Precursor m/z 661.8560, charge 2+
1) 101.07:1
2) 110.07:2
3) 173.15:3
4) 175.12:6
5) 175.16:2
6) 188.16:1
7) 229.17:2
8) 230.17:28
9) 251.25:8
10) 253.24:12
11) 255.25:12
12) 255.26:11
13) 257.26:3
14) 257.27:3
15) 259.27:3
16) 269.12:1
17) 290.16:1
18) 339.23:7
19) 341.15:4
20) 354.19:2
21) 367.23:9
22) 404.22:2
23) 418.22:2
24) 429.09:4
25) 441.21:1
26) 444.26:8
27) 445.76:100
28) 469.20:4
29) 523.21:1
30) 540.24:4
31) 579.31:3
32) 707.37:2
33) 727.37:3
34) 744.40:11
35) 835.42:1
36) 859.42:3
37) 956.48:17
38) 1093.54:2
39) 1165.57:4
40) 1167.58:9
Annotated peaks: y1 175.12; y6 744.40; y7 859.42; y8 956.48; b1 367.23; b3 579.31; b4 707.37; b4^2 354.19; b5 835.42; b5^2 418.22; y6-17 727.37; a1 339.23; internal PDQ 341.15; internal PDQQ 469.20; internal PDQQA 540.24; immonium Q 101.07; immonium H 110.07; tag ion 230.17
Leading candidate: [TMT6plex]-HPDQQAIER
Estimated confidence: 0.99
PTMs: a TMT 6/10/11-plex tag on the N-terminus | Formula: C53[13C]4H92N17[15N]O18 | Calculated monoisotopic mass: 1321.6942 Da | Precursor mass error: +2.5 ppm | Bond coverage: 6 of 8 | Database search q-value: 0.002 | From protein: Terpene cyclase/mutase family member (A0A3Q2GRI9) | Residues: 663-671 | Organism: Cyprinodon variegatus | Precursor neutral mass: 1321.697 Da | Order not fixed by the main ion series: A6-E8

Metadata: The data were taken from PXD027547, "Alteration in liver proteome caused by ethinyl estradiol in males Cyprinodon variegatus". The specimen is from Cyprinodon variegatus. Recorded for this sample: run type: fraction series; material: liver; sex: male; TMT mix: 5 ethinyl estradiol 100 ng/L pools and 5 solvent control (DMSO) pools; time: 7 days exposure. Cleavage enzyme: trypsin. Acquired on LTQ Orbitrap Elite.